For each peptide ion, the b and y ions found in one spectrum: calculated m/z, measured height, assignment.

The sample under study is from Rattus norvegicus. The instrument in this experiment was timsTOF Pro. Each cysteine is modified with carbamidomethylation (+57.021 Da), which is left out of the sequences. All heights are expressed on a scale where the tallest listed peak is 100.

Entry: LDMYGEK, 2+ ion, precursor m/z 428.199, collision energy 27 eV
229.1183(17) (b2)
276.1554(26) (y2)
333.1768(19) (y3)
496.2402(34) (y4)
627.2807(25) (y5)
742.3076(100) (y6)

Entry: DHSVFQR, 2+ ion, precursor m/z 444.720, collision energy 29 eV
253.0931(39) (b2)
340.1252(25) (b3)
450.2459(66) (y3)
549.3143(16) (y4)
586.2620(11) (b5)
636.3464(100) (y5)
714.3206(12) (b6)

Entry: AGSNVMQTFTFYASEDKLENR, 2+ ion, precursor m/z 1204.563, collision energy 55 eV
418.2045(68) (y3)
429.2092(76) (b5)
531.2885(80) (y4)
659.3835(100) (y5)
688.3083(58) (b7)
774.4105(90) (y6)
789.3560(13) (b8)
990.4850(32) (y8)
1037.4720(59) (b10)
1061.5222(77) (y9)
1224.5854(76) (y10)

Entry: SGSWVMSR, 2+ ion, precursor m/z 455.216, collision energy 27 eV
262.1510(23) (y2)
393.1915(24) (y3)
492.2599(100) (y4)
517.2405(18) (b5)
678.3392(35) (y5)
765.3712(21) (y6)
822.3927(23) (y7)

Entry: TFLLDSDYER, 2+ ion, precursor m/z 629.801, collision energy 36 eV
249.1234(64) (b2)
362.2074(49) (b3)
467.2249(57) (y3)
582.2518(25) (y4)
669.2839(35) (y5)
784.3108(100) (y6)
897.3948(49) (y7)
1010.4789(51) (y8)

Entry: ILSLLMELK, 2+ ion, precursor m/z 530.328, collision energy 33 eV
260.1969(45) (y2)
389.2395(55) (y3)
520.2800(28) (y4)
746.4481(29) (y6)
800.4586(7) (b7)
833.4801(100) (y7)
946.5641(23) (y8)

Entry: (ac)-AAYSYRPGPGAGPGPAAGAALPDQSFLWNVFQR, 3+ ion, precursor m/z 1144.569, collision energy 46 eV
450.2459(57) (y3)
754.3519(64) (b6)
820.8944(97) (b18²⁺)
849.4366(76) (y6)
856.4130(71) (b19²⁺)
891.9315(100) (b20²⁺)
1121.5739(48) (y21²⁺)
1190.5590(34) (b12)
1536.7594(54) (y12)

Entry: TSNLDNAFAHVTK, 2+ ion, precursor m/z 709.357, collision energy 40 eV
303.1299(88) (b3)
484.2878(48) (y4)
531.2409(53) (b5)
555.3250(100) (y5)
702.3933(53) (y6)
716.3210(9) (b7)
773.4305(29) (y7)
887.4734(65) (y8)
1002.5003(68) (y9)
1071.4854(81) (b10)
1115.5844(11) (y10)
1229.6273(25) (y11)
1316.6593(25) (y12)

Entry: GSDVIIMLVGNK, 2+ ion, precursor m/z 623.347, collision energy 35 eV
260.0877(29) (b3)
318.1772(43) (y3)
359.1561(34) (b4)
417.2456(61) (y4)
472.2402(57) (b5)
530.3297(65) (y5)
585.3243(19) (b6)
661.3702(38) (y6)
716.3647(6) (b7)
774.4542(100) (y7)
829.4488(21) (b8)
887.5383(57) (y8)
986.6067(29) (y9)
1101.6337(26) (y10)

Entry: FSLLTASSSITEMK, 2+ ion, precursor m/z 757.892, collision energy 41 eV
278.1533(100) (y2)
348.1918(78) (b3)
407.1959(87) (y3)
508.2436(74) (y4)
562.3235(28) (b5)
621.3276(38) (y5)
708.3597(43) (y6)
795.3917(23) (y7)
882.4237(63) (y8)
953.4608(61) (y9)
1054.5085(45) (y10)
1167.5925(10) (y11)
1280.6766(32) (y12)